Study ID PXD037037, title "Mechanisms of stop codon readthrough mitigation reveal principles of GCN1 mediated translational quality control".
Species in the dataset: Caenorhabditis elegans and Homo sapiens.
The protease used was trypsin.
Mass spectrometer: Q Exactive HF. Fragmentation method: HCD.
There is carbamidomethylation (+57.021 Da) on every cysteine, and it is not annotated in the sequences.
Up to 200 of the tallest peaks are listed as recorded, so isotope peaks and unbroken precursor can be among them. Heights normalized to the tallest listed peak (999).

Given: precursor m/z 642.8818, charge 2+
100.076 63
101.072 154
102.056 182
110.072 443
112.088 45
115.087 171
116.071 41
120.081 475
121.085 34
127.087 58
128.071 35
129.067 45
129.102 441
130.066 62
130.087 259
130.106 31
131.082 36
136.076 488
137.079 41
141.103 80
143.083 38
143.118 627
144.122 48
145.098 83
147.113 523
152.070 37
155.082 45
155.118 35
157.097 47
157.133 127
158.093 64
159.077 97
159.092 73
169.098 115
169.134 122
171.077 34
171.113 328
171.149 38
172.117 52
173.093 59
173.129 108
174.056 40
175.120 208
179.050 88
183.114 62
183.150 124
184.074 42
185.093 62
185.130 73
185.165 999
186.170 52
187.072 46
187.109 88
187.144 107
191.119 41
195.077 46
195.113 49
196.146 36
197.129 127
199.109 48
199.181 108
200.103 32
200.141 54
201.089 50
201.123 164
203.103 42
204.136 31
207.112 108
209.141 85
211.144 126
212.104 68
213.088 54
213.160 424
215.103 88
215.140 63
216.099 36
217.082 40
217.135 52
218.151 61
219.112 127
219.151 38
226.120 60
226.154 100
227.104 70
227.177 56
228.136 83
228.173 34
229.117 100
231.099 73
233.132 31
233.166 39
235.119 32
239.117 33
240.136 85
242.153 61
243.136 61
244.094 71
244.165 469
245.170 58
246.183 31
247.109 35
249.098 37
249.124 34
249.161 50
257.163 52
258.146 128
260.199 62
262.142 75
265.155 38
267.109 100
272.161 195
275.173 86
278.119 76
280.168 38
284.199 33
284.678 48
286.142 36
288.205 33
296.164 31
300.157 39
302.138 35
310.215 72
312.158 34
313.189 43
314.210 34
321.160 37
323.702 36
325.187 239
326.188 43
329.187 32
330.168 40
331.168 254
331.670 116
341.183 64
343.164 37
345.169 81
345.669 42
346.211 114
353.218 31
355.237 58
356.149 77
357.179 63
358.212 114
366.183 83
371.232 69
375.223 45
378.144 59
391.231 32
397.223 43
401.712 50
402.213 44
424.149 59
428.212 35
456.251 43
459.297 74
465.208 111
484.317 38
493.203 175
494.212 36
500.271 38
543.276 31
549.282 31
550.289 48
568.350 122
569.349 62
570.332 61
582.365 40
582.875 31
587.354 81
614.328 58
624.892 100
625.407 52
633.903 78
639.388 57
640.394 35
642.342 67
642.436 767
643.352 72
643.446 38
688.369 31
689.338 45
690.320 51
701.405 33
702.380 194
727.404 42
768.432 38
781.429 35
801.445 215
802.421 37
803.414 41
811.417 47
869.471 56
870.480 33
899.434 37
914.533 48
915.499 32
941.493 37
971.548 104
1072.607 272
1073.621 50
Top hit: IVTGLVDQLAQK
Confidence: near certain
Other candidates: -
Mods: none | Chemical formula: C57H101N15O18 | Bond coverage: 10 of 11 | Organism: Caenorhabditis elegans | Order not shown by the fragments: I1-V2
Assigned peaks:
101.072  Imm-Q
129.102  y1-H2O
130.087  y1-NH3
130.106  y1-H2O M+1
147.113  y1
185.165  a2
186.170  a2 M+1
213.160  b2
257.163  y2-H2O
258.146  y2-NH3
272.161  int(TGL)
275.173  y2
313.189  int(QLA)
314.210  b3
329.187  y3-NH3
343.164  int(VDQ)
346.211  y3
353.218  b4-H2O
357.179  int(DQL)
371.232  b4
456.251  int(LVDQ)
459.297  y4
484.317  b5
570.332  y5-NH3
587.354  y5
702.380  y6
801.445  y7
914.533  y8
971.548  y9
1072.607  y10